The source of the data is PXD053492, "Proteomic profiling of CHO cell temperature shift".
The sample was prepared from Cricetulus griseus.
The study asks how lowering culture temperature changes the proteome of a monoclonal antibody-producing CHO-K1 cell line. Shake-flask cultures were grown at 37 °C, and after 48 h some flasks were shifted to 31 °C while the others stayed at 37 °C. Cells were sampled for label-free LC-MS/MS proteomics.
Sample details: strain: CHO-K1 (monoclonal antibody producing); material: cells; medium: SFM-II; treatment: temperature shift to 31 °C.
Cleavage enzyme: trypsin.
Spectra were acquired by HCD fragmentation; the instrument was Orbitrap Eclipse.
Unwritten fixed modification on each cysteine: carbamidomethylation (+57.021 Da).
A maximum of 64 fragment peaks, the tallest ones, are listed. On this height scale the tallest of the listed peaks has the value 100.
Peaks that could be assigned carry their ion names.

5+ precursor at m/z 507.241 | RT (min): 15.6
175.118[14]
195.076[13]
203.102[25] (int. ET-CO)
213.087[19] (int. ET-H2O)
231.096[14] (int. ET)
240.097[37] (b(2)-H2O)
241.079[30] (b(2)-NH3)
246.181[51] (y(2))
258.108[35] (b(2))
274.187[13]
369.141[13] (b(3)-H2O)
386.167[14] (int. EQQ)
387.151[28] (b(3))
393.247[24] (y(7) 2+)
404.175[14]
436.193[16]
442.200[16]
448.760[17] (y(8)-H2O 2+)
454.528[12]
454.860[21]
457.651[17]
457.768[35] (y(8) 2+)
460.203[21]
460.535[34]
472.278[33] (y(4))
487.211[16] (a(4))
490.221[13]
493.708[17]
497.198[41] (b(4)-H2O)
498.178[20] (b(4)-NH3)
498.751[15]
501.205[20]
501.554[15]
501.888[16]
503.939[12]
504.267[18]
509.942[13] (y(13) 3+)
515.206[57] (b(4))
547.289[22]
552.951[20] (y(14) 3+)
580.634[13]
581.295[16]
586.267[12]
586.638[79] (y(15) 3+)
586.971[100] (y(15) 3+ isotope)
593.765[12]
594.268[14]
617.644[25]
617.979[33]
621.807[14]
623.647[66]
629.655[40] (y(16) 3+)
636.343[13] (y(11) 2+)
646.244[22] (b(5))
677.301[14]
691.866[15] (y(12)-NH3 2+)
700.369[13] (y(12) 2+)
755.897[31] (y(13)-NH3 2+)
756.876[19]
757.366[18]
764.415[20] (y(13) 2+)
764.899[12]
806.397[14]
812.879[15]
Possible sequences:
1. QEEQMETEQQNKDEGKKPEVK	0.99
Modifications: none
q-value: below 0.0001
Protein match: PC4 and SFRS1-interacting protein (Psip1, A0A061IJB5)
Species: Cricetulus griseus
Observed mass: 2531.169 Da
Order not fixed by the main ion series: Q1-E2, N11-D13, G15-K17, P18-E19, V20-K21